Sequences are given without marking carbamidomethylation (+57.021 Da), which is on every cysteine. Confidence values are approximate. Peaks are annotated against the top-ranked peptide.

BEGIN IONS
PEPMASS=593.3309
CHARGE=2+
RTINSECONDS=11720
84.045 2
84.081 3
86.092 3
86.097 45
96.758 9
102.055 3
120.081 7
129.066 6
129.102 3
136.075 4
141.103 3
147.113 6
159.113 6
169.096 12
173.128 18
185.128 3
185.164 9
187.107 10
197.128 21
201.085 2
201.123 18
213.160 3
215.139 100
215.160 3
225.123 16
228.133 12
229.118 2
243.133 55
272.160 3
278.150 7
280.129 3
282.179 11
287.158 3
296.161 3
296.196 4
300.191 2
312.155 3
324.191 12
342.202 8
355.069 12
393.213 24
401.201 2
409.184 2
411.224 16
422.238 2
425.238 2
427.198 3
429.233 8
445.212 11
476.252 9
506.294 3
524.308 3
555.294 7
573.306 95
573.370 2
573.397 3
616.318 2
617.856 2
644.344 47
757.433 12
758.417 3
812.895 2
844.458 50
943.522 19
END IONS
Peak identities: 84.05: imm. E-H2O; 84.08: imm. K-NH3; 86.10: imm. L/I; 102.06: a(1); 129.10: y(1)-H2O; 141.10: int(AP-CO); 147.11: y(1); 159.11: int(VS-CO); 169.10: int(AP); 173.13: int(SL-CO); 185.13: int(LA); 185.16: int(IV-CO); 187.11: int(VS); 201.12: int(SL); 213.16: int(IV); 215.14: a(2); 225.12: b(2)-H2O; 243.13: b(2); 272.16: int(SLA); 278.15: y(2); 282.18: int(LAP); 287.16: y(5)++; 296.16: int(PPT); 300.19: int(IVS); 324.19: b(3)-H2O; 342.20: b(3); 411.22: b(4)-H2O; 427.20: int(PPTM); 429.23: b(4); 476.25: y(4); 524.31: b(5)-H2O; 555.29: y(5)-H2O; 573.31: y(5); 644.34: y(6); 757.43: y(7); 844.46: y(8); 943.52: y(9)
Top hit: EIVSLAPPTMK
Match confidence: high
Modifications: none
Theoretical neutral mass: 1184.6475 Da
Matched intensity: 81%
Backbone bonds with an ion: 8 of 10
Protein: Actin (actin, Q7YTV5)
Protein positions: 317-327
Residues the ladder does not order: E1-I2, P8-T9

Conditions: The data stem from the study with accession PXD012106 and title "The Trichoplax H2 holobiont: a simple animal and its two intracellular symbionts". The sample was taken from Trichoplax sp. H2. FASP digestion of pooled Trichoplax (10 or 30 animals), 0.8-3 ug peptide, nanoLC 75 cm C18 column with 460 min gradient, Q Exactive Plus. Sample conditions: material: whole animals. The proteins had been digested by trypsin. Fragmentation was done with HCD.